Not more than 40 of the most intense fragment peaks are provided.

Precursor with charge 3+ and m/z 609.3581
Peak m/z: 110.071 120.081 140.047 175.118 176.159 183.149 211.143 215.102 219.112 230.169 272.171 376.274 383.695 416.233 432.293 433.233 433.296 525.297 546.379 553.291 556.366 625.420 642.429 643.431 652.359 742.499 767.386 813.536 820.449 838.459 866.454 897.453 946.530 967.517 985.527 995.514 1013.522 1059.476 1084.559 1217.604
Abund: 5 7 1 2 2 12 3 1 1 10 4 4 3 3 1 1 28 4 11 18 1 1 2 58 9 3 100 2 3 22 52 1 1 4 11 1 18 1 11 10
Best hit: (tmt)-GEHVDVFAVPIGK(tmt)
P(correct): 0.99
Mods: a TMT 6/10/11-plex tag on the N-terminus and a TMT 6/10/11-plex tag on K13 | Molecular formula: C79[13C]8H138N18[15N]2O22 | Calculated mass: 1825.0504 Da | Explained intensity: 91% | Bonds covered: 11 of 12 | Residues the ladder does not order: G1-E2
Ion assignments:
ion	m/z
b5	767.386
y4	643.431
b6	866.454
y2	433.296
a6	838.459
b7	1013.522
b3	553.291
int. PI-28	183.149
b8	1084.559
y3	546.379
a7	985.527
whole tag	230.169
b4	652.359
F immonium	120.081
H immonium	110.071
y1	376.274
a3	525.297
b2	416.233
int. PI	211.143
y5	742.499
y6	813.536
int. VD	215.102
b7-18	995.514
y4-18	625.420
int. FA	219.112

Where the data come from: This sample is of Nematostella vectensis origin. The sample: material: decellularized mesoglea (extracellular matrix). The digestion used trypsin. Acquisition was done on Q Exactive.